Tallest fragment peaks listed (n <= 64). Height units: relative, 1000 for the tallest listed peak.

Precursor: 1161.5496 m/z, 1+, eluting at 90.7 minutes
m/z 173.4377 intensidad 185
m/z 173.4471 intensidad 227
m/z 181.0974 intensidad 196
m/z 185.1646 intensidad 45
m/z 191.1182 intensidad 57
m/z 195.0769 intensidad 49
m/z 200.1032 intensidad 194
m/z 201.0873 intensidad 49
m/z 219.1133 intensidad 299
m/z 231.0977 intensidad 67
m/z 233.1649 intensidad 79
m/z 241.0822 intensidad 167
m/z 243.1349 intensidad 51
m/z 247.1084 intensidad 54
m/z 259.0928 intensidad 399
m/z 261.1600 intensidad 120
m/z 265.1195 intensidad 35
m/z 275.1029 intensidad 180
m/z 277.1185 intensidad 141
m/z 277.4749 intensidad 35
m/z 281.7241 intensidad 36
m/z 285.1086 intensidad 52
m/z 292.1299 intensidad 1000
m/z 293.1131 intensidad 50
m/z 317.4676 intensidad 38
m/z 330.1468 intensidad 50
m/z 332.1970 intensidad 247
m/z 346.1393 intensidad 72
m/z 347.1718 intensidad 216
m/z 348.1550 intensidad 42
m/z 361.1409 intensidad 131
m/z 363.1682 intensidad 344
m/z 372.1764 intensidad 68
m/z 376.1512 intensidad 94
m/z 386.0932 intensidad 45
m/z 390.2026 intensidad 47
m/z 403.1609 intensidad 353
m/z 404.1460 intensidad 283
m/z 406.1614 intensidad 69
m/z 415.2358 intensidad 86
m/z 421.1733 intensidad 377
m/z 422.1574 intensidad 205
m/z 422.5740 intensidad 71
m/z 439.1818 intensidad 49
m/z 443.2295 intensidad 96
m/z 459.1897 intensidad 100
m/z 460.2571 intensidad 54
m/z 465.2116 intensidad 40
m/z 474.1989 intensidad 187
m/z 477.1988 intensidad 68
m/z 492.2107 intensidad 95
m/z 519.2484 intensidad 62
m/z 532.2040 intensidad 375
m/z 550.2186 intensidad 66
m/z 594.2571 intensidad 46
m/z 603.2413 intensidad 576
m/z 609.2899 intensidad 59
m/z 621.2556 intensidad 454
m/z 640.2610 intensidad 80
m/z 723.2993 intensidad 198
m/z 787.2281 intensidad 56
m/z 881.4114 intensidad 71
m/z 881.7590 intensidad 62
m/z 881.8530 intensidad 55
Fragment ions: b2 259.09 | b3 422.16 | b4 550.22 | b5 621.26 | b7 881.41 | b4-18 532.20 | b5-18 603.24 | a2 231.10 | AFL internal 332.20 | QAF internal 347.17 | YQA internal 363.17 | EYQ-18 internal 403.16 | EYQ internal 421.17 | QAFL internal 460.26 | EYQA internal 492.21
Likeliest peptide: EEYQAFLVY [0.95]
Calculated mass: 1160.5390 Da | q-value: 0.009 | Taxon: Homo sapiens | Neutral mass: 1160.542 Da | Residues whose order the peaks leave open: F6-L7, V8-Y9

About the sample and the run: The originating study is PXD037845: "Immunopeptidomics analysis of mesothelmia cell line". Origin (species): Homo sapiens. Digestion: none; peptides measured without protease treatment. For these measurements the instrument was Orbitrap Fusion.